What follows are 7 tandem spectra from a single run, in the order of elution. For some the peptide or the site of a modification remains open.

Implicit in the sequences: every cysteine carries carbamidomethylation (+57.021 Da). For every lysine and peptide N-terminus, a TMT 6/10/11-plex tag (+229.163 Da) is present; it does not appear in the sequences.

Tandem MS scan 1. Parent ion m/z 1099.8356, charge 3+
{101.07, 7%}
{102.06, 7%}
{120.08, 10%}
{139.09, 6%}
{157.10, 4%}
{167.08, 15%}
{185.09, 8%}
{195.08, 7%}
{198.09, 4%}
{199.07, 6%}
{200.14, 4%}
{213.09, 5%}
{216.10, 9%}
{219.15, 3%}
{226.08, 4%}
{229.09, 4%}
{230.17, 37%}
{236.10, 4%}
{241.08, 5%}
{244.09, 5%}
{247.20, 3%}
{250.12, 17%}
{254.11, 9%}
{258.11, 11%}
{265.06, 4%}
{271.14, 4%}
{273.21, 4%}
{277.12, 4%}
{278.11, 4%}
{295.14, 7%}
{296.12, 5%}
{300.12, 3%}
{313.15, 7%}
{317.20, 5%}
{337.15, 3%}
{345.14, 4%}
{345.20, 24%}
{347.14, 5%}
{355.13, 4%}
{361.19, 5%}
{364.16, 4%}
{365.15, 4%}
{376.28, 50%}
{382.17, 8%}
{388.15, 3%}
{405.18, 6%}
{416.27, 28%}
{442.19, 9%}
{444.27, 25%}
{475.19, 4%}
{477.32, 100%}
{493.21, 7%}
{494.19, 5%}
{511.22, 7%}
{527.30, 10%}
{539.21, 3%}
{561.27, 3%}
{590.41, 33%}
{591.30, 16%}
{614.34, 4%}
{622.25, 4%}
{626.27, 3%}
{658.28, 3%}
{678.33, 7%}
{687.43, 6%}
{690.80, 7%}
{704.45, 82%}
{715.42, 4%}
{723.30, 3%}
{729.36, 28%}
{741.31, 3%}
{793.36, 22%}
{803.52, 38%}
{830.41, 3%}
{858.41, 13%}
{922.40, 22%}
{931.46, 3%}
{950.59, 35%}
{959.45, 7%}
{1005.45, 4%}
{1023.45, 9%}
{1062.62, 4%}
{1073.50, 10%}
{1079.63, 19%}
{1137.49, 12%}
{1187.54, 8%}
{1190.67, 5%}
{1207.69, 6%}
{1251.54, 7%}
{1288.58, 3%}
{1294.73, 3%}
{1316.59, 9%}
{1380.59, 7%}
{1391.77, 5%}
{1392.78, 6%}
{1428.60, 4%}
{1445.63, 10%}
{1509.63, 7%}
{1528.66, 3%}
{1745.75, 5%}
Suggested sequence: DVM[+15.9949]SDETNNEETES[+79.9663]PSQEFVNITK
ID confidence: 0.80
Runners-up: DVM[+15.9949]SDETNNEET[+79.9663]ESPSQEFVNITK (0.15)
The fragments leave the site open.
Organism: Mus musculus
Peak identities (best match):
  477.32 y2
  704.45 y4
  376.28 y1
  803.52 y5
  230.17 cleaved tag
  950.59 y6
  590.41 y3
  416.27 a2
  729.36 b5-64
  444.27 b2
  345.20 b1
  922.40 b6
  793.36 b5
  1079.63 y7
  591.30 b3
  167.08 int PS-18
  858.41 b6-64
  1137.49 b8
  258.11 int QE
  120.08 immonium F
  1073.50 b8-64
  527.30 b3-64
  1445.63 b11-64
  1023.45 b7
  1316.59 b10-64
  216.10 int TN
  442.19 int PSQE
  1187.54 b9-64
  185.09 int PS
  1251.54 b9
  1509.63 b11
  313.15 int PSQ
  101.07 immonium Q
  959.45 y14^2
  678.33 b4
  102.06 immonium E
  295.14 int PSQ-18
  1380.59 b10
  1207.69 y8
  687.43 y4-17
  1392.78 y10 isotope
  405.18 int QEF
  1391.77 y10
  1190.67 y8-17
  317.20 a1
  361.19 int FVN
  244.09 int NE
  1005.45 b7-18
  157.10 int PS-28
  345.14 int ETN
  277.12 int EF
  229.09 int NN
  265.06 int S[+79.9663]P
  1062.62 y7-17
  614.34 b4-64
  226.08 int NE-18
  198.09 int TN-18
  1294.73 y9

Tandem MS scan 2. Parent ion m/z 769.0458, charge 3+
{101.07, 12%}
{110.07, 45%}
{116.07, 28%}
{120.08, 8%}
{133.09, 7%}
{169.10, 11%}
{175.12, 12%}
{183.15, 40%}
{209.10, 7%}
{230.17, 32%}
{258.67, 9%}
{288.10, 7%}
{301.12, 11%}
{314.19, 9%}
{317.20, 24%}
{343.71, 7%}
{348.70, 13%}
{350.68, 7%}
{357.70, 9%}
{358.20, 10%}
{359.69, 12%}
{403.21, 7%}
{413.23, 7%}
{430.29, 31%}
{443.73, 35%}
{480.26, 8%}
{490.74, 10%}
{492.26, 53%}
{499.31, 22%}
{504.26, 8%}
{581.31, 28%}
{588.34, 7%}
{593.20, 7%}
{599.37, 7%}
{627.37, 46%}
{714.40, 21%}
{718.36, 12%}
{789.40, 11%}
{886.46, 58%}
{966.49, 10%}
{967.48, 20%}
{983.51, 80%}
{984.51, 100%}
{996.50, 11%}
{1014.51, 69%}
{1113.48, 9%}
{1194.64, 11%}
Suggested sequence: SLS[+79.9663]QSQGDPLPPAHTGTFR
ID confidence: 0.90
Runners-up: SLSQS[+79.9663]QGDPLPPAHTGTFR (0.05)
The fragments leave the site open.
Mods: phosphorylation on S3; Matched intensity: 68%; Organism: Mus musculus
Peak identities (best match):
  983.51 y9
  1014.51 b8-98
  886.46 y8
  492.26 y9^2
  627.37 b4-98
  110.07 immonium H
  443.73 y8^2
  230.17 cleaved tag
  430.29 b2
  581.31 y5
  317.20 b1
  499.31 b3-98
  714.40 b5-98
  359.69 y6^2
  175.12 y1
  101.07 immonium Q
  718.36 y6
  789.40 y7
  301.12 int QGD
  169.10 int PA
  966.49 y9-17
  480.26 y4
  504.26 int PPAHT
  120.08 immonium F
  350.68 y6-18^2
  403.21 int PPAH
  209.10 int AH

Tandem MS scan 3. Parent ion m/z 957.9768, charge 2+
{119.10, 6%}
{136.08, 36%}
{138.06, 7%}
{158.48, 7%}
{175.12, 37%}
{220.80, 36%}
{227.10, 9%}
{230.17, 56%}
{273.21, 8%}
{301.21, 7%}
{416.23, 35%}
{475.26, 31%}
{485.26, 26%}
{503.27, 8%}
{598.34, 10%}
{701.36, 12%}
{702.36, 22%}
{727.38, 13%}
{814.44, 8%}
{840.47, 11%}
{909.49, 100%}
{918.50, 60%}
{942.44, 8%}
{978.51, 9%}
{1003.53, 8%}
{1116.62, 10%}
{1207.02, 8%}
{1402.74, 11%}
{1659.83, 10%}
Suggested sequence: ADS[+79.9663]IEIYIPEAQTR
ID confidence: 0.99
Mods: phosphorylation on S3; Matched intensity: 52%
Peak identities:
  230.17 cleaved tag
  175.12 y1
  136.08 immonium Y
  416.23 b2
  475.26 y4
  485.26 b3-98
  727.38 b5-98
  701.36 y6
  840.47 b6-98
  1116.62 b8-98
  598.34 b4-98
  227.10 int PE
  1003.53 b7-98
  814.44 y7
  273.21 a1
  301.21 b1

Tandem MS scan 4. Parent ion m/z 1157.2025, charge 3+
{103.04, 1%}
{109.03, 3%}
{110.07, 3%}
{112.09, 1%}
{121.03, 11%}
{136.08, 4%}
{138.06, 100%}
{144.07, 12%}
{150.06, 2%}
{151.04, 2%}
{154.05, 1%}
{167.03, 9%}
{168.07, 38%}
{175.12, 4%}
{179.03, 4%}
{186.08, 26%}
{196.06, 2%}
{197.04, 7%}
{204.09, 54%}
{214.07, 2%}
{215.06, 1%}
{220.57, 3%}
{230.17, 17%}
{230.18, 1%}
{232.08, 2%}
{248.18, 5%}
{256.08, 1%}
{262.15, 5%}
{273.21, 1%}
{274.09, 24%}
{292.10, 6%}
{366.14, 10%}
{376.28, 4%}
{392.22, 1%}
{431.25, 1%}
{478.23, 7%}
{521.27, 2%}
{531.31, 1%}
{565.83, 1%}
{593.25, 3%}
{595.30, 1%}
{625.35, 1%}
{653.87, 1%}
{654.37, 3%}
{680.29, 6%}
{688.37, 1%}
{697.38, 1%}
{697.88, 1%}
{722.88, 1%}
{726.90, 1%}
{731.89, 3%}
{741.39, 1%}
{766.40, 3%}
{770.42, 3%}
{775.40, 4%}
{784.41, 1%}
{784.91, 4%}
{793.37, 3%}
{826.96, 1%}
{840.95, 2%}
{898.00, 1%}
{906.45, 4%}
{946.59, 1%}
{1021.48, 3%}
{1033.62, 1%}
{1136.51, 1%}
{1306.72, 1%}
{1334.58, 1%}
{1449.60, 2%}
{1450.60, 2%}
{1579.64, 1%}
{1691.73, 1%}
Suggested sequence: RLSTSSLSSTGSSSLLEDS[+79.9663]EDDLLSDSESR
ID confidence: 0.80
Peak identities:
  230.17 cleaved tag
  478.23 y4
  680.29 y6
  262.15 y2
  775.40 b14-18^2
  175.12 y1
  906.45 y8
  1021.48 y9
  793.37 y7
  731.89 b13-18^2
  593.25 y5
  840.95 b15^2
  1450.60 y13-98 isotope
  1449.60 y13-98
  653.87 b11^2
  1306.72 b11
  784.41 b14^2
  1136.51 y10
  697.88 b12^2 isotope
  1334.58 y12-98
  431.25 b6^2
  531.31 b8^2
  112.09 immonium R-17
  697.38 b12^2
  688.37 b12-18^2
  1691.73 y15-98
  565.83 b9-18^2
  625.35 b10^2

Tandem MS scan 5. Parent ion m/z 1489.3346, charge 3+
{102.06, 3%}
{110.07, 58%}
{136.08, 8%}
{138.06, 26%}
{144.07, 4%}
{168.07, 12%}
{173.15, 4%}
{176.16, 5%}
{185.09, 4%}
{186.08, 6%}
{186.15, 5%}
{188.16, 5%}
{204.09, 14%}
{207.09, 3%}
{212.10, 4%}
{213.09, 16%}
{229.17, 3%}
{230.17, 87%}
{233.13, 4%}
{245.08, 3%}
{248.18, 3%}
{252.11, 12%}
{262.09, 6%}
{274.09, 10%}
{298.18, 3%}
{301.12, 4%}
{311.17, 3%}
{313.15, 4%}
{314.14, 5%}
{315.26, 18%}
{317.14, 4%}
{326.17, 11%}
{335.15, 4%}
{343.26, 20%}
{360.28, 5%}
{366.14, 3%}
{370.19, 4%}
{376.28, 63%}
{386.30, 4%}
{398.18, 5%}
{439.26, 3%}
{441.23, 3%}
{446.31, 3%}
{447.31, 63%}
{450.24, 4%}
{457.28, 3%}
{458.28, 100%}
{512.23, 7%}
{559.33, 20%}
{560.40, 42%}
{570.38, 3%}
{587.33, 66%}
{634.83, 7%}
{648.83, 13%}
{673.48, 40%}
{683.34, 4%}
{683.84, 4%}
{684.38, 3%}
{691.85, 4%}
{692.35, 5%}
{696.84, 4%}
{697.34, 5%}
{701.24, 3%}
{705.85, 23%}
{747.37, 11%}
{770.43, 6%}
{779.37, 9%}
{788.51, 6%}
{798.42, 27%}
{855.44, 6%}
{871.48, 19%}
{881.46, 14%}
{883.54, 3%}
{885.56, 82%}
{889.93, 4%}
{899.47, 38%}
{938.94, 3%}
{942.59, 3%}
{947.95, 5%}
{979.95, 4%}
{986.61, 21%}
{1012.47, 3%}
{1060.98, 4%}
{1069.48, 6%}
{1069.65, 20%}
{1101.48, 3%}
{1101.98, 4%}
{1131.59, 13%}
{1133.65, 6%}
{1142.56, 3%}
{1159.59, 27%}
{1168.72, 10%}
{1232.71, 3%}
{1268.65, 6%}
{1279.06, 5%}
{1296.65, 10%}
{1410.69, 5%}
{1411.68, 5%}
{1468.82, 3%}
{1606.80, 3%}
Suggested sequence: IDEPNTPYHNM[+15.9949]IGDDEDAYSDS[+79.9663]EGNEVM[+15.9949]TPDILAK
ID confidence: 0.40
Runners-up: IDEPNTPYHNM[+15.9949]IGDDEDAYS[+79.9663]DSEGNEVM[+15.9949]TPDILAK (0.40); IDEPNTPYHNM[+15.9949]IGDDEDAY[+79.9663]SDSEGNEVM[+15.9949]TPDILAK (0.15)
The fragments leave the site open.
Peak identities (best match):
  458.28 b2
  230.17 cleaved tag
  885.56 y6
  587.33 b3
  376.28 y1
  447.31 y2
  110.07 immonium H
  560.40 y3
  673.48 y4
  899.47 b6
  1159.59 b8
  798.42 b5
  705.85 b10^2
  986.61 y7
  559.33 a3
  343.26 b1
  1069.65 y8-64
  871.48 a6
  315.26 a1
  213.09 int PD
  881.46 b6-18
  1131.59 a8
  648.83 b9^2
  252.11 int HN
  326.17 int PDI
  1296.65 b9
  1168.72 y9-64
  779.37 b11^2
  136.08 immonium Y
  512.23 int PYHN
  788.51 y5
  1268.65 a9
  262.09 int NM[+15.9949]
  1133.65 y8
  770.43 a5
  1410.69 b10
  398.18 int PYH
  697.34 b10-17^2
  314.14 int TPD
  1101.98 b17^2 isotope
  212.10 int PN
  301.12 int EGN
  313.15 int PNT
  185.09 int PD-28
  696.84 b10-18^2
  1468.82 y12-64
  684.38 b4
  1142.56 b8-17
  439.26 int PDIL
  1101.48 b17^2
  1232.71 y9
  245.08 int DE
  102.06 immonium E
  1606.80 b12-64

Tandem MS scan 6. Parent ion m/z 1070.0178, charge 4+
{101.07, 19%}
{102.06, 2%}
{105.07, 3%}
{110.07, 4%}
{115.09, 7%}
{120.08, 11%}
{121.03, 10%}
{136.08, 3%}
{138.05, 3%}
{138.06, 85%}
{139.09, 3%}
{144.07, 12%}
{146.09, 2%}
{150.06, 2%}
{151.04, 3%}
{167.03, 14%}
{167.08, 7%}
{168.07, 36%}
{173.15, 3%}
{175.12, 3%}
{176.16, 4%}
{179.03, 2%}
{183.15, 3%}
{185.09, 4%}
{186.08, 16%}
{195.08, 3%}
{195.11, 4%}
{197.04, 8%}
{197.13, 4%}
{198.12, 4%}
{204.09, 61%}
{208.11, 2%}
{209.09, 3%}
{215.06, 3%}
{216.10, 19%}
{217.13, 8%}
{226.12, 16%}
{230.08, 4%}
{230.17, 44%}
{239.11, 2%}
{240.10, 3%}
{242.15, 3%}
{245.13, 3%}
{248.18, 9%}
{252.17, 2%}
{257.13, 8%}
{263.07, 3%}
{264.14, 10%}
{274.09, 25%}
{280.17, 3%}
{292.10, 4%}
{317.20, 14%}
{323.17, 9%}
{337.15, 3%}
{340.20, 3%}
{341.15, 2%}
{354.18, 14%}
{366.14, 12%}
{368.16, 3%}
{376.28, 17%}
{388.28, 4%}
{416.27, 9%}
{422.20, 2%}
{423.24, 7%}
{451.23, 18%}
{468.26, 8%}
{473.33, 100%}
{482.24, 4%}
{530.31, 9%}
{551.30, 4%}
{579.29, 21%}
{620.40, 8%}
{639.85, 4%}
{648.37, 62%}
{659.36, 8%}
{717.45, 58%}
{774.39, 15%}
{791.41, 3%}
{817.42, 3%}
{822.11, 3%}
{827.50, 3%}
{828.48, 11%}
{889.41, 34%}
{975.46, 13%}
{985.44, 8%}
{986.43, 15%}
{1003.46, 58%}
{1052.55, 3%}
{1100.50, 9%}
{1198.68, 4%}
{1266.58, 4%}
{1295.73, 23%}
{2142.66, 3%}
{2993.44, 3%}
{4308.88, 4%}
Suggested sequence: SVNEDDNPPS[+79.9663]PIGGDM[+15.9949]M[+15.9949]DSLISQLQPPQQQPFPK
ID confidence: 0.75
Runners-up: SVNEDDNPPSPIGGDM[+15.9949]M[+15.9949]DS[+79.9663]LISQLQPPQQQPFPK (0.10); SVNEDDNPPSPIGGDM[+15.9949]M[+15.9949]DSLIS[+79.9663]QLQPPQQQPFPK (0.05)
The fragments leave the site open.
Organism: Mus musculus
Peak identities (best match):
  473.33 y2
  648.37 y9^2
  1003.46 b7
  717.45 y4
  230.17 cleaved tag
  889.41 b6
  1295.73 y9
  579.29 int PPQQQ
  101.07 immonium Q
  216.10 int SQ
  451.23 int QPPQ
  376.28 y1
  226.12 int QP
  986.43 b7-17
  774.39 b5
  317.20 b1
  354.18 int PQQ
  975.46 a7
  120.08 immonium F
  828.48 y5-17
  1100.50 b8
  323.17 int QPP
  530.31 b3
  416.27 b2
  985.44 b7-18
  620.40 y3
  257.13 int QQ
  659.36 b4
  217.13 int PF-28
  482.24 int PQQQ
  1266.58 b10-98
  388.28 a2
  230.08 int DN
  198.12 int QP-28
  195.11 int PP
  639.85 y9-17^2
  1198.68 y8
  242.15 int QL
  245.13 int PF
  263.07 int DM[+15.9949]
  102.06 immonium E

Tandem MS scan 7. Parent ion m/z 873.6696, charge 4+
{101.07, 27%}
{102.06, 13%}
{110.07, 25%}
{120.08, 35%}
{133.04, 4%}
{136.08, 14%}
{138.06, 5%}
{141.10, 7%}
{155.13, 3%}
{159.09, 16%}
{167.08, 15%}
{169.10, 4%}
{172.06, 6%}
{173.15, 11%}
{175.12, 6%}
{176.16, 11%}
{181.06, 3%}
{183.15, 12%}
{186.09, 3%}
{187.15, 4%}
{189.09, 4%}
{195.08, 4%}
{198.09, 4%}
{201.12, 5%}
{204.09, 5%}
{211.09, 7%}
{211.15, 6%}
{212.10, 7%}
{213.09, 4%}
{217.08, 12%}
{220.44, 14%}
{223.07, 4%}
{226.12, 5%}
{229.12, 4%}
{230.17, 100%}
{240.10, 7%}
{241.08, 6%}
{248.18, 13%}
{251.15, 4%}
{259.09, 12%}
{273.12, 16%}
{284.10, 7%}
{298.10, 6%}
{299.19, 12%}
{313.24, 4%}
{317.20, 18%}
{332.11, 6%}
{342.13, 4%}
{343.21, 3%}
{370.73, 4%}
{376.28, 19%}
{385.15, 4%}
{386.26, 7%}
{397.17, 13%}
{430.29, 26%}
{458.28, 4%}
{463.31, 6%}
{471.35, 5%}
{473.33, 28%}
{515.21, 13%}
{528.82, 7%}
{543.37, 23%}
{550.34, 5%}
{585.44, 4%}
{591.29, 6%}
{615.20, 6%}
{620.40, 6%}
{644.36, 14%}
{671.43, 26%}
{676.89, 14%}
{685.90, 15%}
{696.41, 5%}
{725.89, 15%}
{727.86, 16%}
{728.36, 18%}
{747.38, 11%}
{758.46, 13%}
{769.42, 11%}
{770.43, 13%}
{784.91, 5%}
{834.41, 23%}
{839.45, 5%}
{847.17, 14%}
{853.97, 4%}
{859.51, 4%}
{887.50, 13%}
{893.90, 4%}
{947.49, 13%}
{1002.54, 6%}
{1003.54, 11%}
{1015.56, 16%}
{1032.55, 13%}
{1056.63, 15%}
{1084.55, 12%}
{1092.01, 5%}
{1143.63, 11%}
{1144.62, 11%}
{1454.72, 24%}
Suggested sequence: SLLQSEQQPS[+79.9663]WTDDLPLCHLSGVGSASNR
ID confidence: 0.65
Runners-up: SLLQSEQQPSWT[+79.9663]DDLPLCHLSGVGSASNR (0.35)
The fragments leave the site open.
Organism: Mus musculus
Peak identities (best match):
  230.17 cleaved tag
  101.07 immonium Q
  430.29 b2
  671.43 b4
  110.07 immonium H
  1454.72 y14
  834.41 y9
  543.37 b3
  317.20 b1
  728.36 y14^2 isotope
  727.86 y14^2
  273.12 int ASN
  1015.56 b7
  159.09 immonium W
  887.50 b6
  102.06 immonium E
  947.49 y10
  758.46 b5
  1084.55 y11
  1144.62 b8 isotope
  747.38 y8
  1143.63 b8
  332.11 int TDD
  591.29 y6
  175.12 y1
  859.51 a6
  133.04 immonium C(cam)

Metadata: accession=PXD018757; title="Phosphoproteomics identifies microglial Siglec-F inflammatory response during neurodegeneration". Species of origin: Mus musculus. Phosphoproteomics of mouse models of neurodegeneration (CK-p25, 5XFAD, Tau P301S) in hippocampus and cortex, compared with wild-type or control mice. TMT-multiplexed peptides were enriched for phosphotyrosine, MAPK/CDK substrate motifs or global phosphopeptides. Sample details: method: TMT labelled, phosphopeptide enrichment, LC-MS/MS. The protease here was trypsin. The data were collected using HCD fragmentation.